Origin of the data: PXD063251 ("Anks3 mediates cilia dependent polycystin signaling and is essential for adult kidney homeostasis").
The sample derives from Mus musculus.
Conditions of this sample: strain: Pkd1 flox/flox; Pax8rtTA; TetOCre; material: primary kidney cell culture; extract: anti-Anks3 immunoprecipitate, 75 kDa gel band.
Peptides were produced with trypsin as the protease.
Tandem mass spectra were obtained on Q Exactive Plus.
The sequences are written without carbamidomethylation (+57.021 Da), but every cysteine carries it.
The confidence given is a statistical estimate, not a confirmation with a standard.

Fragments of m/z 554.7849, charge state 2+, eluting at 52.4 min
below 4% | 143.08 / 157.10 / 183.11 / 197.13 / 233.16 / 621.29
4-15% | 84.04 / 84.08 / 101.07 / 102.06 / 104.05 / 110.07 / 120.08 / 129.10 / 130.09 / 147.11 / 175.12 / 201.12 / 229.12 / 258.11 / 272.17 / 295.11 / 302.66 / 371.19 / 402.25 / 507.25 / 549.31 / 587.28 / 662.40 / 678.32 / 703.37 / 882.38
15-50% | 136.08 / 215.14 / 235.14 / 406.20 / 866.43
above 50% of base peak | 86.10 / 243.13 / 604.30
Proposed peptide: LEYVPSSASR (0.99)
PTMs: none
Calculated monoisotopic mass: 1107.5560 Da
Backbone bonds with an ion: 5 of 9
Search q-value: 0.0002
Source protein: Protein FAM83H (Fam83h, Q148V8)
Residues whose order the peaks leave open: L1-E2, S6-S9
Fragment annotation: [(84.04, "Imm-E-H2O"), (86.10, "Imm-L/I"), (102.06, "Imm-E"), (136.08, "Imm-Y"), (175.12, "y1"), (197.13, "VP internal"), (215.14, "a2"), (243.13, "b2"), (302.66, "y6++"), (371.19, "VPSS internal"), (406.20, "b3"), (507.25, "y5"), (587.28, "y6-NH3"), (604.30, "y6"), (703.37, "y7"), (866.43, "y8")]